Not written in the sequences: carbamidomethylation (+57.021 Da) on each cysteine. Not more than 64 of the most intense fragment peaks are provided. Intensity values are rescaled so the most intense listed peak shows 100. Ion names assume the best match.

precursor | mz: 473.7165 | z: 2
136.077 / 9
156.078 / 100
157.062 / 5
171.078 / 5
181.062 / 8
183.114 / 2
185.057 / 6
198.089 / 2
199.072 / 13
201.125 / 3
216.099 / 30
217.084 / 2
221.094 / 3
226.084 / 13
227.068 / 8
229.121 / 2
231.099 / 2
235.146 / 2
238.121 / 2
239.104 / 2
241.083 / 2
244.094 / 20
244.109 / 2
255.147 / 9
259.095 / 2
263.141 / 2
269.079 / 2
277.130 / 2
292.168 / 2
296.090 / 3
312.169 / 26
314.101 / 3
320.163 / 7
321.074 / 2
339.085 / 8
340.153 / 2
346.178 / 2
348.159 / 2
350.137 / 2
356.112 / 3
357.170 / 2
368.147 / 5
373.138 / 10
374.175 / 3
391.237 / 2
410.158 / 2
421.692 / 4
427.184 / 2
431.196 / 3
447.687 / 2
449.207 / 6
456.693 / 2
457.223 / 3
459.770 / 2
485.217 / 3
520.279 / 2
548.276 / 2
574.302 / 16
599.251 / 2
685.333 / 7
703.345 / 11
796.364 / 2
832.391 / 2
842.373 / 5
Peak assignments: 136.077 = imm. Y, 156.078 = y1, 201.125 = int. EV-CO, 216.099 = a2, 221.094 = int. YG, 226.084 = b2-H2O, 227.068 = b2-NH3, 229.121 = int. EV, 231.099 = int. EE-CO, 235.146 = int. VY-CO, 238.121 = y4^2+, 241.083 = int. EE-H2O, 244.094 = b2, 255.147 = y2, 259.095 = int. EE, 263.141 = int. VY, 312.169 = y3, 320.163 = int. VYG, 356.112 = b3-NH3, 373.138 = b3, 449.207 = int. EVYG, 457.223 = y4-H2O, 574.302 = y5, 685.333 = y6-H2O, 703.345 = y6, 832.391 = y7
ID: NEEVYGVH
Probability: 0.99
Modifications: none | Theoretical neutral mass: 945.4192 Da | Precursor mass error: -0.8 ppm | Matched intensity: 71% | Cleavages seen: 7 of 7 | Protein's organism: Trichoplusia ni

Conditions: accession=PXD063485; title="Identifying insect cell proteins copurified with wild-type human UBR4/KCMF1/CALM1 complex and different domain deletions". The material is from Trichoplusia ni. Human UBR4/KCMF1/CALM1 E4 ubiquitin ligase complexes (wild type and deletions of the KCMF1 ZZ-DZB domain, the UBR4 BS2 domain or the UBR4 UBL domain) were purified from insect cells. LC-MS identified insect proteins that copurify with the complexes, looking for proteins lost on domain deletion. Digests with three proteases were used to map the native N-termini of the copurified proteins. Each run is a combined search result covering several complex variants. The sample: strain: High Five cells; material: purified recombinant human UBR4/KCMF1/CALM1 complex with copurified insect proteins; extract: HisTrap affinity and size-exclusion purification. Protein cleavage by trypsin. Spectra from Orbitrap Exploris 480, fragmentation method HCD.